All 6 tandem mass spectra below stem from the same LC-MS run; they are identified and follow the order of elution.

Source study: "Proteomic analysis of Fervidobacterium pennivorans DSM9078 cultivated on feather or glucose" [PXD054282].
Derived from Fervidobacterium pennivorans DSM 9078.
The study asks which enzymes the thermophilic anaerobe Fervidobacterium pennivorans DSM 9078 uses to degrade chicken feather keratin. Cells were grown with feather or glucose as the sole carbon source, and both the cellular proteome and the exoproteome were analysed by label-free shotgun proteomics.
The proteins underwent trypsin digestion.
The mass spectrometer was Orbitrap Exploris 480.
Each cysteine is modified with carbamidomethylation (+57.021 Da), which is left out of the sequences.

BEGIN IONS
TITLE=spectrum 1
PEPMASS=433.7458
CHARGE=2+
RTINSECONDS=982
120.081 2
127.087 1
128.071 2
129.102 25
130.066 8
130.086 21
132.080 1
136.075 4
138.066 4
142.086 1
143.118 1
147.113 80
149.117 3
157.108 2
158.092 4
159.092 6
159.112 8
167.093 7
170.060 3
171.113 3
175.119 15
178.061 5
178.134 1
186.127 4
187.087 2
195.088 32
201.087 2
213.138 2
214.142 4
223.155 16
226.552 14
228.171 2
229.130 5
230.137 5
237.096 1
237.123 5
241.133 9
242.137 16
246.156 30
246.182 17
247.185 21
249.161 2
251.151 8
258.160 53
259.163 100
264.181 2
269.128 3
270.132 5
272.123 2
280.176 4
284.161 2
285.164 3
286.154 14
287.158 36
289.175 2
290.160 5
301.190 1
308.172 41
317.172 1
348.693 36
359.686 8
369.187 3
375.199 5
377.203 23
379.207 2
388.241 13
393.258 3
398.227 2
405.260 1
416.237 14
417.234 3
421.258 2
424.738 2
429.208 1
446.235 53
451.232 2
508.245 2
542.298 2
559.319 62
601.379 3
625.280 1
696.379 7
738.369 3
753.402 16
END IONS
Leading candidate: IGHIAEAR (secure)
Mass error: +0.1 ppm; Matched intensity: 35%; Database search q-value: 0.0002; Protein: Pyridoxal 5'-phosphate synthase subunit PdxS (pdxS, H9UEX8)
Fragment ions: y5+ at 559.319, y4+ at 446.235, b3+ at 308.172, y6++ at 348.693, y2+ at 246.156, y7++ at 377.203, y7+ at 753.402, y1+ at 175.119, y6+ at 696.379, b3-H2O+ at 290.160, y2-NH3+ at 229.130, y3+ at 375.199, a3+ at 280.176, y1-NH3+ at 158.092, a4+ at 393.258, b2+ at 171.113, int GHIA at 379.207, y1-H2O+ at 157.108, int HIAE at 451.232, b4+ at 421.258, prec-H2O++ at 424.738, int AEA at 272.123, y5-NH3+ at 542.298, a2+ at 143.118, y4-NH3+ at 429.208

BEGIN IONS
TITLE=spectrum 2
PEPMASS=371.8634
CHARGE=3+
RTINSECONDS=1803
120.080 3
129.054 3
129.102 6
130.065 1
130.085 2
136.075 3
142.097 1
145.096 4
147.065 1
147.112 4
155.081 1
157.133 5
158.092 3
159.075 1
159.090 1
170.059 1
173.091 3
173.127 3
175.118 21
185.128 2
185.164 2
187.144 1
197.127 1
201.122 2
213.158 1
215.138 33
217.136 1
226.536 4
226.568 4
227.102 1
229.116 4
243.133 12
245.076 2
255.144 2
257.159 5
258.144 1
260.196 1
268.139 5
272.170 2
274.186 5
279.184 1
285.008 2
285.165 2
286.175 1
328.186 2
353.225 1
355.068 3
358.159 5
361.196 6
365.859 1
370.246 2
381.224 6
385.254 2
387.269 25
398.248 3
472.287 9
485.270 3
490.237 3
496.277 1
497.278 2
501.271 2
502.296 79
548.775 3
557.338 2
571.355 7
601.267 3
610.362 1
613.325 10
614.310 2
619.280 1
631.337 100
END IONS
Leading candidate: QRLPEEWR (probable)
Mass error: -3.9 ppm; Matched intensity: 12%; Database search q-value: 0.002; Protein: ATP-dependent protease ATPase subunit HslU (hslU, H9UA01)
Fragment ions: y1+ at 175.118, b3-NH3+ at 381.224, y2+ at 361.196, b2-NH3+ at 268.139, y3+ at 490.237, y1-NH3+ at 158.092, y4-H2O+ at 601.267, b3+ at 398.248, b2+ at 285.165, y4+ at 619.280, W immonium at 159.090, prec-H2O+++ at 365.859

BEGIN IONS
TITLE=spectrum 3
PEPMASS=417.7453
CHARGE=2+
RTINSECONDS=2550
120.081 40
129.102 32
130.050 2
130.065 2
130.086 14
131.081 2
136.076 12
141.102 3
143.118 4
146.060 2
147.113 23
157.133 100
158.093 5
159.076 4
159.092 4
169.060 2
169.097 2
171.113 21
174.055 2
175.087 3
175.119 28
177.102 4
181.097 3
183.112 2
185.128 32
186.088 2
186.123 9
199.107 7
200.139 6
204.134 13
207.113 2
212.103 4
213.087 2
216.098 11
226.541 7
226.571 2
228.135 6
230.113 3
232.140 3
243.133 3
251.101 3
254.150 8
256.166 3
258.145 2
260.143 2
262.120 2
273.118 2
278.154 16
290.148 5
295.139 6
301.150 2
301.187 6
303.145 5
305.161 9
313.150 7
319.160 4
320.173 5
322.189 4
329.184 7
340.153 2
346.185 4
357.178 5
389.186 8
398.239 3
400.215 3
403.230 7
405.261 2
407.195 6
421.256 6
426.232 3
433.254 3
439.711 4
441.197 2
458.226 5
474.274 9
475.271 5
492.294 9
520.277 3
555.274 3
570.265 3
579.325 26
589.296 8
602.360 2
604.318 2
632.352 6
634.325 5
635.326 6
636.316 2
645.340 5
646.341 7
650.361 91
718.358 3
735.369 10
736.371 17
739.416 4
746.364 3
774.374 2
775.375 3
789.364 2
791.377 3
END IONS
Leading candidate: AIASAVFR (secure)
Mass error: +0.1 ppm; Matched intensity: 50%; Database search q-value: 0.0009; Protein: Glycosyl transferase (Ferpe_1859, H9UEG6)
Fragment ions: a2+ at 157.133, y6+ at 650.361, F immonium at 120.081, b2+ at 185.128, y1+ at 175.119, y5+ at 579.325, int AV at 171.113, y4+ at 492.294, y2-NH3+ at 305.161, int ASAV at 329.184, y6-H2O+ at 632.352, y3+ at 421.256, y1-NH3+ at 158.093, y4-NH3+ at 475.271, int ASA-H2O at 212.103, int AS at 159.076, int AV-CO at 143.118, y2+ at 322.189, int ASA at 230.113, b3+ at 256.166, int AS-CO at 131.081, int SAV at 258.145
Looks chimeric with: YRLPDEALDR, charge 3, m/z 416.55; its peaks: y2+ at 290.148, b2+ at 320.173, y3+ at 403.230, b3+ at 433.254, b5+ at 645.340, b6+ at 774.374

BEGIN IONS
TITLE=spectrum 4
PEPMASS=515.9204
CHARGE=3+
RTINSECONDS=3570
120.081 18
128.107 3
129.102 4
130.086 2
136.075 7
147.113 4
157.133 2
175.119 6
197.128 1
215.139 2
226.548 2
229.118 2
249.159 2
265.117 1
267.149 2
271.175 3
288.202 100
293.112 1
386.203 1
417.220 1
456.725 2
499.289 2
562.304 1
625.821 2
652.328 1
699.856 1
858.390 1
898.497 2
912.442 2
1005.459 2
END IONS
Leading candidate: LYEIDPYDDKFK (probable)
Mass error: -0.3 ppm; Matched intensity: 23%; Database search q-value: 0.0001; Protein: sucrose-phosphate synthase (Ferpe_0508, H9UAV3)
Fragment ions: F immonium at 120.081, Y immonium at 136.075, y1-H2O+ at 129.102, y1+ at 147.113, a2+ at 249.159, y7+ at 912.442, y1-NH3+ at 130.086, y7++ at 456.725, y5+ at 652.328

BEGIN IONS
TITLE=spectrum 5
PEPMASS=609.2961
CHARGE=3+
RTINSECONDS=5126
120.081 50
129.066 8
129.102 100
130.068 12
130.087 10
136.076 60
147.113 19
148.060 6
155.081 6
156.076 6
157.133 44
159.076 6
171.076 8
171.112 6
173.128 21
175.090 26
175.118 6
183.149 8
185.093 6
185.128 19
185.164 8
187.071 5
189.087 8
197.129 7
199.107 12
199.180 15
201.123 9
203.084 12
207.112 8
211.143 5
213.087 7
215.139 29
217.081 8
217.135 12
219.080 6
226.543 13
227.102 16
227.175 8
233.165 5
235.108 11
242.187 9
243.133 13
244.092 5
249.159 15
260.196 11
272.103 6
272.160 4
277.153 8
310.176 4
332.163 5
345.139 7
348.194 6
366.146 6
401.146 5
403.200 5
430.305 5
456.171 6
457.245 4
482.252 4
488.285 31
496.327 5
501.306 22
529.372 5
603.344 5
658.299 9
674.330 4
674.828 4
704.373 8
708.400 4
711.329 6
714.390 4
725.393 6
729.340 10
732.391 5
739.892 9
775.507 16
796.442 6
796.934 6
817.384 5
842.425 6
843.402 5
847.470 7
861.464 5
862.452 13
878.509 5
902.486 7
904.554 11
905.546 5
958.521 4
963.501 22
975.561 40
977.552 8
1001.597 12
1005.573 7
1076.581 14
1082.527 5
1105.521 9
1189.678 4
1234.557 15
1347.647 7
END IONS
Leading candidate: MAYLIEEDFEKFYK (secure)
Mass error: +1.1 ppm; Matched intensity: 30%; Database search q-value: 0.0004; Protein: Rubrerythrin diiron-binding domain-containing protein (Ferpe_1428, H9UDA6)
Fragment ions: y1-H2O+ at 129.102, Y immonium at 136.076, F immonium at 120.081, a2+ at 175.090, y1+ at 147.113, y9+ at 1234.557, b2+ at 203.084, y1-NH3+ at 130.087, y8+ at 1105.521, y10+ at 1347.647, int AYL at 348.194, b3+ at 366.146, y6+ at 861.464, y10++ 13C at 674.828, y5+ at 714.390, y10++ at 674.330, y3+ at 457.245, y2+ at 310.176
Looks chimeric with: TDPEFVVGLLK, charge 2, m/z 609.34; its peaks: b2+ at 217.081, y2+ at 260.196, y4+ at 430.305, y5+ at 529.372, y7+ at 775.507, y8+ at 904.554, y9+ at 1001.597

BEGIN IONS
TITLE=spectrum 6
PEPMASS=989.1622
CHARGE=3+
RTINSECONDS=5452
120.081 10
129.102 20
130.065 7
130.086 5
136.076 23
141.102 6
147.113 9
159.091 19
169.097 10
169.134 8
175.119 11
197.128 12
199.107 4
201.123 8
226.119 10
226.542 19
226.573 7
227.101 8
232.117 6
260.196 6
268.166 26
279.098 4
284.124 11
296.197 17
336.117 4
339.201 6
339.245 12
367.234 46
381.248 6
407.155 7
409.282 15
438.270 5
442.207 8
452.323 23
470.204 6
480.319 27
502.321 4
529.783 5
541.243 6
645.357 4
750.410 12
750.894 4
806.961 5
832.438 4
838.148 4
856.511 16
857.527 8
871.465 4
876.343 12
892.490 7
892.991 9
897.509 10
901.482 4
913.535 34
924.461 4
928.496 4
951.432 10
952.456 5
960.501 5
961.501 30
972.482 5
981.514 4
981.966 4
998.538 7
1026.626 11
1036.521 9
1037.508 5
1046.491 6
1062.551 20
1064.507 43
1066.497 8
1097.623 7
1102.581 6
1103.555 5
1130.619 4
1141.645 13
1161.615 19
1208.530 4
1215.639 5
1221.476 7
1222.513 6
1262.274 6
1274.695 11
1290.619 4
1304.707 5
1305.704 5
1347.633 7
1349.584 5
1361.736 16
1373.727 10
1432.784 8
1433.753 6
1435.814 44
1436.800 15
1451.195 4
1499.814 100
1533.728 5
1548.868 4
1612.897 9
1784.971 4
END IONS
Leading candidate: KVFTCEEGIPEGWAGYDIGPASVELIK (secure)
Mass error: +2.3 ppm; Matched intensity: 30%; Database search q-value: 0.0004; Protein: Phosphoglycerate kinase (pgk, H9UA74)
Fragment ions: b9+ at 1064.507, y9+ at 913.535, Y immonium at 136.076, y1-H2O+ at 129.102, W immonium at 159.091, y8+ at 856.511, y13+ at 1361.736, y11+ at 1141.645, y10+ at 1026.626, int PEG at 284.124, F immonium at 120.081, int GPA at 226.119, b8+ at 951.432, y1+ at 147.113, y20++ at 1036.521, y14+ at 1432.784, b12+ at 1347.633, int AGYD at 407.155, int PEGWA at 541.243, int IGPA at 339.201, b9-H2O+ at 1046.491, int PEGW at 470.204, y2+ at 260.196, b13+ at 1533.728, y1-NH3+ at 130.086, y12+ 13C at 1305.704, y12+ at 1304.707, b11+ at 1290.619, int GYD at 336.117, y4+ at 502.321
Looks chimeric with: APVVLPQIVTPELTNM(ox)LK, charge 2, m/z 990.07; its peaks: b2+ at 169.097, b3+ at 268.166, b4+ at 367.234, b5+ at 480.319, y8+ at 961.501, y9+ at 1062.551, y10+ at 1161.615, y11+ at 1274.695, y13+ at 1499.814, y14+ at 1612.897